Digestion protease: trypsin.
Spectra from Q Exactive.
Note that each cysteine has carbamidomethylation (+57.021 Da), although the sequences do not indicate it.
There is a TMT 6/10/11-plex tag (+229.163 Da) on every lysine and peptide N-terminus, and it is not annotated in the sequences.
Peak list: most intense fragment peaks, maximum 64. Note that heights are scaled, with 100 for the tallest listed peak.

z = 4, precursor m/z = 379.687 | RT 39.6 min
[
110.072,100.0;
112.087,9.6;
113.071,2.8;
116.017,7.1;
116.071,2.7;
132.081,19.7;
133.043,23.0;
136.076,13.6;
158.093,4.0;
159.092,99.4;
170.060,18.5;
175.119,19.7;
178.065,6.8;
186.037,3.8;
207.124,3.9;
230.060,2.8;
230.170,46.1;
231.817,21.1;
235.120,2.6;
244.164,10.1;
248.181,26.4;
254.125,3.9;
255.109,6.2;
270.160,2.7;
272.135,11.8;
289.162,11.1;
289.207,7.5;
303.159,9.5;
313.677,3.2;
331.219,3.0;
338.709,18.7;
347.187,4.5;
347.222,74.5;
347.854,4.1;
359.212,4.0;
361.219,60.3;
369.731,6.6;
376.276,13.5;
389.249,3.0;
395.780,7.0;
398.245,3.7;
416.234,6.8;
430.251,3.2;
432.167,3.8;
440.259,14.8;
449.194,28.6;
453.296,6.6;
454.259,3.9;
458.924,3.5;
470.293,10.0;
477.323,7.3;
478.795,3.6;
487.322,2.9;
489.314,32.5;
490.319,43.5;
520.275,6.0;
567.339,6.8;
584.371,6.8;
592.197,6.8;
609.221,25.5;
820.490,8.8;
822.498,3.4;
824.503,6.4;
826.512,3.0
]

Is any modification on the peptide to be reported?
The answer is no.

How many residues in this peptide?
Residue count: 9.

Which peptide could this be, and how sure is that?
TRPHWCCNR, 99%

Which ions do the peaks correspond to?
imm H 110.07, imm W 159.09, b4^2+ 361.22, cleaved tag 230.17, y3 449.19, y4 609.22, imm C(cam) 133.04, y1 175.12, y2-NH3 272.14, y2 289.16, b2^2+ 244.16, b2-NH3 470.29, imm R-NH3 112.09, y4-NH3 592.20, b3-NH3 567.34, b3 584.37, y1-NH3 158.09, int. PH-CO 207.12, b5^2+ 454.26, y3-NH3 432.17, b1 331.22, b2 487.32, int. PH 235.12

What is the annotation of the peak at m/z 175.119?
m/z 175.119: y1, the last residue (R), charge 1+.